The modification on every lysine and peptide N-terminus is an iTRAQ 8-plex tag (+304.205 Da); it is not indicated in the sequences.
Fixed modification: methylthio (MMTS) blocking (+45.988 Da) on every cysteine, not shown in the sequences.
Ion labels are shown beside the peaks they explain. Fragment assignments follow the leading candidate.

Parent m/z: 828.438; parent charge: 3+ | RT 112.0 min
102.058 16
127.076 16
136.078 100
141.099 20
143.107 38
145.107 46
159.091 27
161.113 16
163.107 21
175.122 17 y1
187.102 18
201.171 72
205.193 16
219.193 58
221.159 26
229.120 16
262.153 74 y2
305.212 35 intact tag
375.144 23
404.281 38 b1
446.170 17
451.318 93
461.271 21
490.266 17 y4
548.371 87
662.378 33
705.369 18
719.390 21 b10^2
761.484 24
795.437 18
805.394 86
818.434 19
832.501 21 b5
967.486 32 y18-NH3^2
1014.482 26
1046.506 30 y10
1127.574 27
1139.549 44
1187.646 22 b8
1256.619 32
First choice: VEVVTPEEHLGDVIGDLN(+0.98)SR
Confidence in the match: low
Precursor neutral mass: 2482.292 Da

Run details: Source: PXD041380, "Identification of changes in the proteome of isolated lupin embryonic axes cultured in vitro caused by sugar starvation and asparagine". The study covers Lupinus albus and Lupinus mutabilis. Axes ground in liquid nitrogen, Tris buffer extraction, TCA/acetone precipitation, FASP digestion, iTRAQ 8plex labelling, pooled, high-pH reversed-phase fractionation (25 fractions), LC-MS/MS on Q Exactive. Experimental condition: material: embryonic axes; time: 96 h in vitro culture; medium: Heller medium. The proteins were cleaved with trypsin. Data acquired on Q Exactive.